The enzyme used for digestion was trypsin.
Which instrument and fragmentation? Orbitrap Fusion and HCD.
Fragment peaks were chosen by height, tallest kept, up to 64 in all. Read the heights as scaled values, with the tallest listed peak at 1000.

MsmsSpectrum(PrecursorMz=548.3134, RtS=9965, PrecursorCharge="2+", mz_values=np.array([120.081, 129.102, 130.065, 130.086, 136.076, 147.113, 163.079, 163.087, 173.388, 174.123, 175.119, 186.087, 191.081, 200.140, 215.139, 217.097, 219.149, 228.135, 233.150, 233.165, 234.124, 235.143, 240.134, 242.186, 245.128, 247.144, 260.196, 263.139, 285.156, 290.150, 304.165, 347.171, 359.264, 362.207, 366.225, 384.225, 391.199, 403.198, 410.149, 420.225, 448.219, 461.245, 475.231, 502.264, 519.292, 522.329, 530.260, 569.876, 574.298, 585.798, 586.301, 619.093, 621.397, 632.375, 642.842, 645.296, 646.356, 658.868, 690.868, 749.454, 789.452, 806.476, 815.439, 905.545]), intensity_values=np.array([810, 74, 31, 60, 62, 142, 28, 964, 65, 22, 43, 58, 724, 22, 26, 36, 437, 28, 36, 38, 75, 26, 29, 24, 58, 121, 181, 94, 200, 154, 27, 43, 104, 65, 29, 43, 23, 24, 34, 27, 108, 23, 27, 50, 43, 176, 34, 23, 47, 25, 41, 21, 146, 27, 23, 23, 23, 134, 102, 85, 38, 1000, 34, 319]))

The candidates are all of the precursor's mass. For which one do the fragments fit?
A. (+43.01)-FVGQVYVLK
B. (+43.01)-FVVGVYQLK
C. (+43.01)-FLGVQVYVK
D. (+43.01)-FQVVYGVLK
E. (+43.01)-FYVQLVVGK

(+43.01)-FVGQVYVLK, choice A. Compare the matched b and y ions: 13 for A, 6 for B, 4 for C, 5 for D and 3 for E.

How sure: 90%
Fragment assignments: 120.081 (Imm-F); 129.102 (y(1)-H2O); 130.086 (y(1)-NH3); 136.076 (Imm-Y); 147.113 (y(1)); 163.087 (a(1)); 186.087 (internal GQ); 191.081 (b(1)); 200.140 (internal QV-CO); 228.135 (internal QV); 235.143 (internal VY-CO); 242.186 (y(2)-H2O); 260.196 (y(2)); 263.139 (internal VY); 285.156 (internal VGQ); 290.150 (b(2)); 347.171 (b(3)); 359.264 (y(3)); 362.207 (internal VYV); 384.225 (internal VGQV); 391.199 (internal QVY); 448.219 (internal GQVY); 475.231 (b(4)); 522.329 (y(4)); 574.298 (b(5)); 621.397 (y(5)); 749.454 (y(6)); 789.452 (y(7)-NH3); 806.476 (y(7)); 905.545 (y(8))